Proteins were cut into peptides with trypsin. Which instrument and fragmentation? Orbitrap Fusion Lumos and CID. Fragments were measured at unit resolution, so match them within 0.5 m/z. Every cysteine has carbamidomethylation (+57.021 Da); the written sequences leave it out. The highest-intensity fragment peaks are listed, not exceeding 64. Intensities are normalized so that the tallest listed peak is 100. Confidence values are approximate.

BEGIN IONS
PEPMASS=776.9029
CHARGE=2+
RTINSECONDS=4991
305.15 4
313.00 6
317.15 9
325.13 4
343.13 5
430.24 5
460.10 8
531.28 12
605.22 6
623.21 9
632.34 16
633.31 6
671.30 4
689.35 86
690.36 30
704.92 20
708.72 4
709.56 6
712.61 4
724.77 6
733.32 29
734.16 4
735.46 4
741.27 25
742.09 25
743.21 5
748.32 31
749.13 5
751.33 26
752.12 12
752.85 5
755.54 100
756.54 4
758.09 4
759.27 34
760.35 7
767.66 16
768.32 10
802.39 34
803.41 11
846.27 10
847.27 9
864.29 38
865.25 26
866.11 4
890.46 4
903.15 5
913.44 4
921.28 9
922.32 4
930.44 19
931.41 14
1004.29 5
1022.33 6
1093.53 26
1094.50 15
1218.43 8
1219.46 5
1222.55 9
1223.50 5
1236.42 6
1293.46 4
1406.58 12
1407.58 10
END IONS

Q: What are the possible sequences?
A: GSWEYQIGTTLGIK, probability 0.99

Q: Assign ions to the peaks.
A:
317.15 → y3
430.24 → y4
531.28 → y5
632.34 → y6
689.35 → y7
802.39 → y8
930.44 → y9
1093.53 → y10
1222.55 → y11
704.92 → y12²⁺
748.32 → y13²⁺
460.10 → b4
623.21 → b5
751.33 → b6
864.29 → b7
921.28 → b8
1022.33 → b9
1236.42 → b11
1293.46 → b12
1406.58 → b13
671.30 → y7-H2O
913.44 → y9-NH3
313.00 → b3-H2O
605.22 → b5-H2O
733.32 → b6-H2O
846.27 → b7-H2O
1004.29 → b9-H2O
1218.43 → b11-H2O
767.66 → p-H2O²⁺
633.31 → y6 isotope
690.36 → y7 isotope
803.41 → y8 isotope
865.25 → b7 isotope
922.32 → b8 isotope
931.41 → y9 isotope
1094.50 → y10 isotope
1223.50 → y11 isotope
1407.58 → b13 isotope

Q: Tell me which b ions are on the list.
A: b4, b5, b6, b7, b8, b9, b11, b12 and b13.

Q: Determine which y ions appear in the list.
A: y3, y4, y5, y6, y7, y8, y9, y10, y11, y12 and y13.

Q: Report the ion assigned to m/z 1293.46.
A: For m/z 1293.46, the assignment is b12: the first 12 residues (GSWEYQIGTTLG), charge 1+.

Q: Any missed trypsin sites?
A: It has none.